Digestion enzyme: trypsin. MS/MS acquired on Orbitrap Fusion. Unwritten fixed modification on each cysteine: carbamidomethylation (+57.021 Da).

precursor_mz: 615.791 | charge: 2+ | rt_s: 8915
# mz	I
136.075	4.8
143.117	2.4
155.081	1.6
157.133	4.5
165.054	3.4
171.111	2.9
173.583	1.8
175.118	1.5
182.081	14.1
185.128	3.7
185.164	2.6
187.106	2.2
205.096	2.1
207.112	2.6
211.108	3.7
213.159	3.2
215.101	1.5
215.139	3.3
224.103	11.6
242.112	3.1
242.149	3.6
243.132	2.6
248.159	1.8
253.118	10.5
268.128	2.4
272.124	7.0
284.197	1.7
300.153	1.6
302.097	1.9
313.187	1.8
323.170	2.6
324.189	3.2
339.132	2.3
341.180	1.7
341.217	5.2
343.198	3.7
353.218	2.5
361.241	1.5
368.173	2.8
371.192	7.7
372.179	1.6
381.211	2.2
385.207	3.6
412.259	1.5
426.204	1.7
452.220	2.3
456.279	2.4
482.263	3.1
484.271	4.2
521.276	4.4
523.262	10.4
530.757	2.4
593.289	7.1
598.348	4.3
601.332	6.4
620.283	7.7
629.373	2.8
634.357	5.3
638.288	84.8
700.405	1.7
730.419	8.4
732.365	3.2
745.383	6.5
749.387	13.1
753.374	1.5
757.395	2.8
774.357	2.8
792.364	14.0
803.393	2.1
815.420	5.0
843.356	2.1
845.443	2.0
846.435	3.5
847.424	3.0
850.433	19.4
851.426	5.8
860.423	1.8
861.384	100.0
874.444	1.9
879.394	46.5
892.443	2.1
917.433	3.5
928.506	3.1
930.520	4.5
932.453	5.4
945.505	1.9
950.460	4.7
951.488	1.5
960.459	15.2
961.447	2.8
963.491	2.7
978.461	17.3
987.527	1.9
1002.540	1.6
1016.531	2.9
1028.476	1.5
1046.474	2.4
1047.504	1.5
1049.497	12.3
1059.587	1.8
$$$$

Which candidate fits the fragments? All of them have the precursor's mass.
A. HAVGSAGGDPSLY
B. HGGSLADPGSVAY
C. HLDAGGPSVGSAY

B fits best. b and y ion matches: 4 for A, 12 for B and 5 for C.

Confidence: 99%
Ions assigned: Imm-Y at 136.08, internal-VA-CO at 143.12, internal-PG at 155.08, internal-LA-CO at 157.13, internal-VA at 171.11, y1 at 182.08, internal-LA at 185.13, internal-SV at 187.11, internal-PGS-H2O at 224.10, internal-PGS at 242.11, y2 at 253.12, internal-LAD at 300.15, internal-PGSV at 341.18, b8^2 at 368.17, b5 at 452.22, b6 at 523.26, y6 at 593.29, b7-H2O at 620.28, b7 at 638.29, b9-H2O at 774.36, b9 at 792.36, b10-H2O at 861.38, b10 at 879.39, y9 at 892.44, a11 at 950.46, b11-H2O at 960.46, b11 at 978.46, b12 at 1049.50